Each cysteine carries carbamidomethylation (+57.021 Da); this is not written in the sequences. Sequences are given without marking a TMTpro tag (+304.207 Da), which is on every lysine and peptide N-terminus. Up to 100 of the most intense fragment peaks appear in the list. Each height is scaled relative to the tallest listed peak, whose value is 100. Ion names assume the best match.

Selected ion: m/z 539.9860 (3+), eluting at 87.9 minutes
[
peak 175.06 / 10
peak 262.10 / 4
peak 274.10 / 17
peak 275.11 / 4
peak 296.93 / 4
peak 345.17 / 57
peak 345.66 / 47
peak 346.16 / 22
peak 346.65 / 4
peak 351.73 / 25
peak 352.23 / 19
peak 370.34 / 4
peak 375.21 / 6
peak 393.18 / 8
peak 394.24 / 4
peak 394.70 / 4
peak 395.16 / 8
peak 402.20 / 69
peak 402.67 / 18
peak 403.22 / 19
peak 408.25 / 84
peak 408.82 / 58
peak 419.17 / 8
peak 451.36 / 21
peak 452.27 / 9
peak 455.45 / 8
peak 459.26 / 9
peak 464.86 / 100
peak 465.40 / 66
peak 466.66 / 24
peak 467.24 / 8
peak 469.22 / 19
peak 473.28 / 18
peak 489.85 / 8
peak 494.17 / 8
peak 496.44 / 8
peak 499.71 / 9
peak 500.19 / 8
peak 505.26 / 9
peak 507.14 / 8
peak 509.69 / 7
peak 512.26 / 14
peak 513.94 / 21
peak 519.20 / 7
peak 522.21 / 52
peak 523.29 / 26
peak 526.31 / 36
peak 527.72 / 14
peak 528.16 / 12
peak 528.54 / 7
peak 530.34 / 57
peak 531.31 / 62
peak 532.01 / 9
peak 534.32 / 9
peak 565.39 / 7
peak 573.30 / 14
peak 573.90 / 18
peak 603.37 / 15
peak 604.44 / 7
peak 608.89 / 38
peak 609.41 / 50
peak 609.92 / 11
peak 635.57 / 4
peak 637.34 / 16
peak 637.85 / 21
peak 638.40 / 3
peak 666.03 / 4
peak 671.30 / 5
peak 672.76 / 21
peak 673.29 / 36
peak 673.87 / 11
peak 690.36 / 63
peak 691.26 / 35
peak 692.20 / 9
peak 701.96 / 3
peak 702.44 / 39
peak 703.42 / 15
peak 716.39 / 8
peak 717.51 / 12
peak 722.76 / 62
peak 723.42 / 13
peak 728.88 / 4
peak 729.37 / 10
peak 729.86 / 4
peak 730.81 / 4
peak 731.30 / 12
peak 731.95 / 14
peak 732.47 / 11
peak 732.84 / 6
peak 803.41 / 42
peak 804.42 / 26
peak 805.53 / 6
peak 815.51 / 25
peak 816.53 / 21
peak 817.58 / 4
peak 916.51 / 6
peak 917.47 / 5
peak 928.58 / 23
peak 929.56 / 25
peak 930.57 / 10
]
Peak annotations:
175.06: y1+
274.10: y2+
345.17: y3+
345.66: y7++
402.20: y4+
402.67: y8++
464.86: b6++
473.28: y5+
530.34: y6+
534.32: p-H2O+++
565.39: y11++
573.30: b8++
603.37: b3+
604.44: b3+ isotope
608.89: b9++
637.34: b10++
673.29: b11++ or y7-NH3+
690.36: y7+
691.26: y7+ isotope
702.44: b4+
703.42: b4+ isotope
722.76: b12++
803.41: y8+
804.42: y8+ isotope
815.51: b5+
916.51: y9+
928.58: b6+
ID: LANVLLCGAGAVR [0.99]
Modified residues: only the fixed ones
Molecular formula: C64[13C]7H125N19[15N]2O19S
Theoretical neutral mass: 1616.9357 Da
Error: +0.3 ppm
Matched intensity: 44%
Cleavages seen: 11 of 12
From protein: Beta-carotene ketolase (KY5_7666, A0A291QMH0)
Position in protein: 485-497
Order not fixed by the main ion series: L1-A2

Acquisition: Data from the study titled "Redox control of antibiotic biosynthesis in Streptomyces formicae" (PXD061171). Organism: Streptomyces formicae. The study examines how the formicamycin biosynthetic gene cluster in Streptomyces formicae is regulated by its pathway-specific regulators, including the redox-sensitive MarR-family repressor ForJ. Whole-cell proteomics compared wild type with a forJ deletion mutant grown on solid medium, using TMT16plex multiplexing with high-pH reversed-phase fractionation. Experimental condition: material: whole-cell biomass; medium: SFM agar; time: 5 days growth. Protein cleavage by trypsin. Note that the data were acquired on Orbitrap Eclipse with CID fragmentation. MS2 resolution: low (0.5 m/z tolerance).